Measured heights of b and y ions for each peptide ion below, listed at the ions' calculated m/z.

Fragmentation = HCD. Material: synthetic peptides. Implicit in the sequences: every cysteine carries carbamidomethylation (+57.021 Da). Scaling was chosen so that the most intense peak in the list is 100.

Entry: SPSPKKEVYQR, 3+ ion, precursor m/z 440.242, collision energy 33
175.119 16 y1
185.092 49 b2
233.624 4 y3 2+
272.124 5 b3
283.158 2 y4 2+
303.178 16 y2
313.187 8 b6 2+
377.708 2 b7 2+
411.727 9 y6 2+
427.243 2 b8 2+
466.241 54 y3
475.775 30 y7 2+
497.272 1 b5
524.301 92 y8 2+
565.309 37 y4
567.817 100 y9 2+
572.803 26 b10 2+
616.343 12 y10 2+
625.367 3 b6
694.352 46 y5
754.409 2 b7
822.447 55 y6
950.542 11 y7
1047.595 3 y8

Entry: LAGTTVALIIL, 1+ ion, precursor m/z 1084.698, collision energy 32
185.128 45 b2
242.150 31 b3
245.186 27 y2
343.198 54 b4
543.314 64 b6
614.351 100 b7
727.435 92 b8

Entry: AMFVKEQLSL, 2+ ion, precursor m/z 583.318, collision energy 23
132.102 21 y1
203.085 43 b2
219.134 65 y2
332.218 6 y3
350.153 33 b3
417.713 6 b7 2+
449.222 14 b4
474.255 10 b8 2+
482.279 31 y8 2+
517.771 26 b9 2+
547.799 8 y9 2+
577.317 4 b5
717.414 42 y6
816.483 38 y7
834.418 29 b7
947.502 65 b8
963.551 100 y8
1034.534 20 b9

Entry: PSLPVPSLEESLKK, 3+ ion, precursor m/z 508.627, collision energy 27
147.113 19 y1
185.092 23 b2
275.208 4 y2
298.176 20 b3
395.229 17 b4
423.750 10 y7 2+
475.324 5 y4
494.297 47 b5
515.793 100 y9 2+
565.327 4 y10 2+
604.366 16 y5
613.853 66 y11 2+
670.395 22 y12 2+
678.382 9 b7
713.911 14 y13 2+
733.409 25 y6
846.493 12 y7
933.525 16 y8
1030.578 29 y9

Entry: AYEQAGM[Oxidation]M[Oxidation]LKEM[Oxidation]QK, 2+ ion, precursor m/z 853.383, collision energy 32
147.113 13 y1
235.108 100 b2
275.171 11 y2
364.150 53 b3
422.207 30 y3
492.209 30 b4
551.249 50 y4
563.246 37 b5
572.264 8 y9 2+
671.812 17 y11 2+
679.344 37 y5
736.333 15 y12 2+
1143.521 36 y9
1214.558 32 y10

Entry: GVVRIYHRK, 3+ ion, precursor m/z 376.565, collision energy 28
147.113 2 y1
157.097 6 b2
206.637 3 b4 2+
412.267 5 b4
436.764 7 y6 2+
440.273 10 y3
486.299 100 y7 2+
525.351 4 b5
535.833 3 y8 2+

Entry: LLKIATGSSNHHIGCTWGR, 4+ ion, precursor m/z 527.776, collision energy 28
175.119 5 y1
227.175 19 b2
232.140 8 y2
260.137 3 y4 2+
320.723 3 b6 2+
340.153 3 y5 2+
355.270 5 b3
418.220 16 y3
420.567 4 b12 3+
425.205 5 y7 2+
442.204 5 y11 3+
468.354 7 b4
490.221 13 y13 3+
493.735 10 y8 2+
519.267 33 y4
523.904 15 y14 3+
530.612 7 b15 3+
539.392 8 b5
547.583 13 y15 3+
585.278 17 y16 3+
619.286 8 y10 2+
626.321 3 b17 3+
627.976 100 y17 3+
630.346 18 b12 2+
662.802 19 y11 2+
665.671 31 y18 3+
679.298 6 y5
686.888 3 b13 2+
706.318 13 y12 2+
734.829 37 y13 2+
736.320 25 y6
785.352 19 y14 2+
820.871 23 y15 2+
849.404 6 y7
877.413 13 y16 2+
986.463 4 y8

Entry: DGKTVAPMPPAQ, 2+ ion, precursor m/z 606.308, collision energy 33
147.076 24 y1
173.056 1 b2
218.114 5 y2
301.151 3 b3
315.166 22 y3
335.182 4 b7 2+
400.702 1 b8 2+
402.198 3 b4
412.219 100 y4
449.229 2 b9 2+
497.755 1 b10 2+
501.267 5 b5
520.284 1 y10 2+
543.260 1 y5
572.304 11 b6
640.312 3 y6
669.357 2 b7
711.349 4 y7
800.397 16 b8
897.450 1 b9
911.466 1 y9
1065.540 2 b11

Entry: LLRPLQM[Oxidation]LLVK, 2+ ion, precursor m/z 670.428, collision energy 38
147.113 100 y1
227.175 18 b2
246.181 50 y2
359.265 5 y3
361.240 38 b6 2+
383.277 22 b3
434.757 85 b7 2+
491.299 16 b8 2+
593.413 6 b5
721.472 32 b6
868.507 33 b7
981.591 33 b8
1094.675 17 b9
1193.744 6 b10